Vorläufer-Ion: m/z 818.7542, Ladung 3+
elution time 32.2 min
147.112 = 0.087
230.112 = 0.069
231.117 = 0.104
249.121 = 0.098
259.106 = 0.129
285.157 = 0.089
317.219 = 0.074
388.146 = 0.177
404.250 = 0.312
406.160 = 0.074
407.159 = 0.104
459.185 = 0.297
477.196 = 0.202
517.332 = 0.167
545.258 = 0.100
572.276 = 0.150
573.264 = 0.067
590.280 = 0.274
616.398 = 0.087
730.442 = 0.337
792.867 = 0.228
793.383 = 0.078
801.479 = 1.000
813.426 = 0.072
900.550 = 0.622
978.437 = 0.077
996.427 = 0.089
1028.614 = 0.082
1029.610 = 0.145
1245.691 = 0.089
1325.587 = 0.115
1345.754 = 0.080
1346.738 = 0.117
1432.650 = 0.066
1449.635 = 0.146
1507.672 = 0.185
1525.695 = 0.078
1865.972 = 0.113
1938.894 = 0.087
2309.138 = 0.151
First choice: EFEAIYNELTDTQVANVISAVK
Confidence: 99%
Not ruled out: nothing close
Chemical formula: C109H172N26O38
Theoretical neutral mass: 2453.2326 Da
Precursor error: +3.3 ppm
Explained intensity: 68%
Cleavages seen: 14 of 21
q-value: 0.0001
Order not fixed by the main ion series: E1-E3, Y6-E8, L9-D11, A20-V21
Matched peaks:
147.112 = 0.087 [y1]
230.112 = 0.069 [int TQ]
231.117 = 0.104 [none]
249.121 = 0.098 [a2]
259.106 = 0.129 [b2-H2O]
285.157 = 0.089 [int VAN]
317.219 = 0.074 [y3]
388.146 = 0.177 [b3-H2O]
404.250 = 0.312 [y4]
406.160 = 0.074 [b3]
407.159 = 0.104 [none]
459.185 = 0.297 [b4-H2O]
477.196 = 0.202 [b4]
517.332 = 0.167 [y5]
545.258 = 0.100 [none]
572.276 = 0.150 [b5-H2O]
573.264 = 0.067 [none]
590.280 = 0.274 [b5]
616.398 = 0.087 [y6]
730.442 = 0.337 [y7]
792.867 = 0.228 [none]
793.383 = 0.078 [none]
801.479 = 1.000 [y8]
813.426 = 0.072 [none]
900.550 = 0.622 [y9]
978.437 = 0.077 [none]
996.427 = 0.089 [b8]
1028.614 = 0.082 [y10]
1029.610 = 0.145 [none]
1245.691 = 0.089 [none]
1325.587 = 0.115 [b11]
1345.754 = 0.080 [none]
1346.738 = 0.117 [none]
1432.650 = 0.066 [none]
1449.635 = 0.146 [none]
1507.672 = 0.185 [none]
1525.695 = 0.078 [none]
1865.972 = 0.113 [none]
1938.894 = 0.087 [none]
2309.138 = 0.151 [none]

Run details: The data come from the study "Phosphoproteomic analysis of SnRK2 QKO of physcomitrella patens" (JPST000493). Phosphopeptide analysis by LC-MS/MS on a TripleTOF 5600; identification with Mascot and label-free quantification with Skyline. The peptides result from digestion with trypsin. The mass spectrometer used for acquisition was TripleTOF 5600.